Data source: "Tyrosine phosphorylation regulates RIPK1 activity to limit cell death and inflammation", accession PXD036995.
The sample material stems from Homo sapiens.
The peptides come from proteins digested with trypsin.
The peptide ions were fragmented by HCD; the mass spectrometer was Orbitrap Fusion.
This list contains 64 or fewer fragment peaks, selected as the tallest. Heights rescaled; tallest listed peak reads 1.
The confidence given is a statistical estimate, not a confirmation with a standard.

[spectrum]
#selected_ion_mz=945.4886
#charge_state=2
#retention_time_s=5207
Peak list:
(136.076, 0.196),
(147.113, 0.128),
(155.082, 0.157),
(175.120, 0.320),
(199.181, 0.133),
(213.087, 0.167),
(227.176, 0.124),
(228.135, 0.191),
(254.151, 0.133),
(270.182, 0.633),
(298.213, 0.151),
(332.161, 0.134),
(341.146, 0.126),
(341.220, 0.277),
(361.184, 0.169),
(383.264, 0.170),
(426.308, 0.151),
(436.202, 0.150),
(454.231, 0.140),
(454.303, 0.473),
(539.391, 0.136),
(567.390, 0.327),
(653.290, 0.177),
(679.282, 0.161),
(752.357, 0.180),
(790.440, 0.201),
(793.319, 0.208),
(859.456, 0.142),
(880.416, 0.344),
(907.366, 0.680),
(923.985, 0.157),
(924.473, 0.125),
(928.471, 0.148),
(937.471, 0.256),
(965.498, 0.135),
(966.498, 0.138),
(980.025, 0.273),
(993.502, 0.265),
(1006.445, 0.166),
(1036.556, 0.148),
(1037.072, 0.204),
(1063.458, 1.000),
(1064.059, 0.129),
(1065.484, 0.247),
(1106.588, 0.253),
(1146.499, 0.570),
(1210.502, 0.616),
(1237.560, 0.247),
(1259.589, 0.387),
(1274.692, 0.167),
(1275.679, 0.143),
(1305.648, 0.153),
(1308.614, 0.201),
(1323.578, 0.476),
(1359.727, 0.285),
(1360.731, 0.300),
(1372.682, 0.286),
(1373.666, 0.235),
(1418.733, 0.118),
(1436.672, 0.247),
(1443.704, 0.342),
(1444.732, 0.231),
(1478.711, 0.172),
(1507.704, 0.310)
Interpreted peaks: {"y1": 175.120, "y3": 436.202, "y5": 679.282, "y6": 793.319, "y7": 907.366, "y8": 1006.445, "y9": 1063.458, "y10": 1210.502, "y11": 1323.578, "y12": 1436.672, "y13": 1507.704, "b3": 270.182, "b4": 383.264, "b5": 454.303, "b6": 567.390, "y10-CH4SO": 1146.499, "y11-CH4SO": 1259.589, "y11-H2O++": 653.290, "y13-CH4SO": 1443.704, "a5": 426.308, "a6": 539.391, "internal LIA": 298.213}
Peptide: GVLIALLM(+15.99)GVNNNETC(+57.02)R - 0.99
Modified residues: oxidation on M8 and carbamidomethylation on C16; Molecular formula: C78H136N24O26S2; Calculated mass: 1888.9499 Da; Explained intensity: 50%; Cleavages seen: 12 of 16; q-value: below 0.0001; Source protein: BAG family molecular chaperone regulator 5 (BAG5, Q9UL15); Protein positions: 198-214; Measured neutral mass: 1888.963 Da